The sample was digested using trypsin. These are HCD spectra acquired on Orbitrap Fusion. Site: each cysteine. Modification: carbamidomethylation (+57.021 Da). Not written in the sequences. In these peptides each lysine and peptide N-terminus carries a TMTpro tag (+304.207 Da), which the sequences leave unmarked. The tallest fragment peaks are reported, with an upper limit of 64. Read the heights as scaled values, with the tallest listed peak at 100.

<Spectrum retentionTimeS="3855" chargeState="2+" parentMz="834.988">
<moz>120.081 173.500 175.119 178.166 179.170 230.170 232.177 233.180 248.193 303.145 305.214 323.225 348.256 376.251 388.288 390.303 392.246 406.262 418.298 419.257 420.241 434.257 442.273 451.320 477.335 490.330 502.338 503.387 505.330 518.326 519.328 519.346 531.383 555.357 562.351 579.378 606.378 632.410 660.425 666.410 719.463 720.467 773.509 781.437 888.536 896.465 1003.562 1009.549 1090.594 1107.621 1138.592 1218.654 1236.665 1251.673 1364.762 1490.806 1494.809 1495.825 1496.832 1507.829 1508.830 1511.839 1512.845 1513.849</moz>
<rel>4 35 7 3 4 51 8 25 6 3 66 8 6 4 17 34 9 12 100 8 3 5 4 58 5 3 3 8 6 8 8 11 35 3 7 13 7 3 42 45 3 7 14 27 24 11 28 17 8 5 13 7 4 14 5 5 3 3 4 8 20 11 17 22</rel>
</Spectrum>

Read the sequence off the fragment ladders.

With a charge of 2+, the precursor at m/z 834.988 amounts to 1667.961 Da as a neutral molecule.

Start at 19.018 (water plus a proton) and follow the y series from the C-terminus:
y1 451.320: +432.302 = K(+304.21)
y2 579.378: +128.058 = Q
y3 666.410: +87.032 = S
y4 781.437: +115.027 = D
y5 896.465: +115.028 = D
y6 1009.549: +113.084 = L/I
y7 1138.592: +129.043 = E
y8 1251.673: +113.081 = L/I
Delta (MH+ - last y): 417.30 = L/I with the terminal +304.21

b ions, from the N-terminus, starting at a proton (1.007):
b1 418.298: +417.291 = L/I with the terminal +304.21
b2 531.383: +113.085 = L/I
b3 660.425: +129.042 = E
b4 773.509: +113.084 = L/I
b5 888.536: +115.027 = D
b6 1003.562: +115.026 = D
b7 1090.594: +87.032 = S
b8 1218.654: +128.060 = Q
From the last b ion up to MH+ less water: 432.30 = K(+304.21)

Peptide match LIELDDSQK; calc. mass 1667.959 Da. The masses do not tell L from I, so that choice is not read from the ladders.

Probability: 0.99
Peak labels:
- 451.320: y1
- 579.378: y2
- 666.410: y3
- 781.437: y4
- 896.465: y5
- 1009.549: y6
- 1138.592: y7
- 1251.673: y8
- 418.298: b1
- 531.383: b2
- 660.425: b3
- 773.509: b4
- 888.536: b5
- 1003.562: b6
- 1090.594: b7
- 1218.654: b8
- 562.351: y2-17
- 390.303: a1
- 503.387: a2
- 305.214: tag ion